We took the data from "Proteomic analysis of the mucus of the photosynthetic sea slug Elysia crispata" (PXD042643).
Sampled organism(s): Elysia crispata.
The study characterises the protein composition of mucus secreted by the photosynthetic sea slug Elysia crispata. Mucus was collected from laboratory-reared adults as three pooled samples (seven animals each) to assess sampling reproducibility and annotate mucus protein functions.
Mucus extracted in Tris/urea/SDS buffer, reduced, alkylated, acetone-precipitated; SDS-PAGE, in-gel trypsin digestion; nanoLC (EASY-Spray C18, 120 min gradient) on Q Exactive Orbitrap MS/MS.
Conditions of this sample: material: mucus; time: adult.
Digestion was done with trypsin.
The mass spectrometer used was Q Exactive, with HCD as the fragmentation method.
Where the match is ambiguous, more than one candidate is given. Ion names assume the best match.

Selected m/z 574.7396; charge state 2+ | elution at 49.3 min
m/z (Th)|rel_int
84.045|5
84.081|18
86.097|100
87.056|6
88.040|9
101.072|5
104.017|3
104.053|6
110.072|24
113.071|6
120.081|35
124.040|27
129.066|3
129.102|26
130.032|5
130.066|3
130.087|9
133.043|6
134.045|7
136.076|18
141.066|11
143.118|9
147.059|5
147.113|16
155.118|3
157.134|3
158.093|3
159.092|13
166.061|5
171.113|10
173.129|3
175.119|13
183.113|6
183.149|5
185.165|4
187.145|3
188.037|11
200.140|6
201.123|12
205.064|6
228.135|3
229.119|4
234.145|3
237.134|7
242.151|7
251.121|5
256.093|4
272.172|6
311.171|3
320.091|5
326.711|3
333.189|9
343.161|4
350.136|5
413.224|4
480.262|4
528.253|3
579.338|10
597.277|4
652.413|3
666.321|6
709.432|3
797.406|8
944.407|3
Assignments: 120.08 is Imm-F | 129.10 is y1-H2O | 136.08 is Imm-Y | 84.08 is Imm-K-NH3 | 147.11 is y1 | 159.09 is Imm-W | 141.07 is b2-CH4SO | 333.19 is y2 | 88.04 is Imm-D | 130.09 is y1-NH3 | 666.32 is y5 | 104.05 is Imm-M | 205.06 is b2 | 320.09 is b3 | 350.14 is internal-DYA | 256.09 is b3-CH4SO | 480.26 is y3 | 944.41 is y7
Hits: {"GM[Oxidation]DYADFWK": 0.99}
Mods: oxidation on M2
Error: +0.2 ppm
Matched intensity: 35%
Bond coverage: 6 of 8
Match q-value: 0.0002
From protein: Uncharacterized protein (RRG08_050156, A0AAE1ADZ3)
Organism: Elysia crispata